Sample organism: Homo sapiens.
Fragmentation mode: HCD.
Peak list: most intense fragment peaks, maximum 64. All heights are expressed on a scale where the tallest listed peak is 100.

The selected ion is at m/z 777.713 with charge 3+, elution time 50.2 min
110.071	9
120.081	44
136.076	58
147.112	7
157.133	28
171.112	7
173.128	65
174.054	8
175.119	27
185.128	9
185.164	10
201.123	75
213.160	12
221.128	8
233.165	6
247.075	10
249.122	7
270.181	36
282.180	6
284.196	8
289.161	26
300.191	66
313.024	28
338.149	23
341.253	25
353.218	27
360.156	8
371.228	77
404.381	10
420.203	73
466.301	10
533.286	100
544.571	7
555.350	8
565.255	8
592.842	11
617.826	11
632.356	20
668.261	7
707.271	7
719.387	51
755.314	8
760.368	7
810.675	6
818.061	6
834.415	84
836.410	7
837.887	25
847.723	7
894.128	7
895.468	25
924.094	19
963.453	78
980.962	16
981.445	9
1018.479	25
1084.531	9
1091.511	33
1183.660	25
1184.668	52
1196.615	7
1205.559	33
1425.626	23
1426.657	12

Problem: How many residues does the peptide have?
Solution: The peptide is 21 residues long.

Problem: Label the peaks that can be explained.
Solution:
533.29 y4
834.42 y7
963.45 y8
371.23 b4
201.12 b2
420.20 y3
300.19 b3
173.13 a2
136.08 immonium Y
719.39 y6
1205.56 y10
1091.51 y9
157.13 AI-CO internal
175.12 y1
353.22 b4-H2O
289.16 y2
632.36 y5
980.96 y17²⁺
213.16 IV internal
185.16 IV-CO internal
466.30 b5-H2O
185.13 AI internal
284.20 IVA internal
555.35 b6
171.11 VA internal
282.18 b3-H2O

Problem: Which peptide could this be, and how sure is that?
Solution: SIVAIASYTGYNQEDSVIMNR
Posterior probability: 0.99

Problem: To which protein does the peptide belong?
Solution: DNA-directed RNA polymerase II subunit RPB2 (POLR2B, P30876), residues 778 to 798.

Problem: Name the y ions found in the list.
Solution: y1, y2, y3, y4, y5, y6, y7, y8, y9, y10 and y17.

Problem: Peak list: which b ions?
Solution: b2, b3, b4 and b6.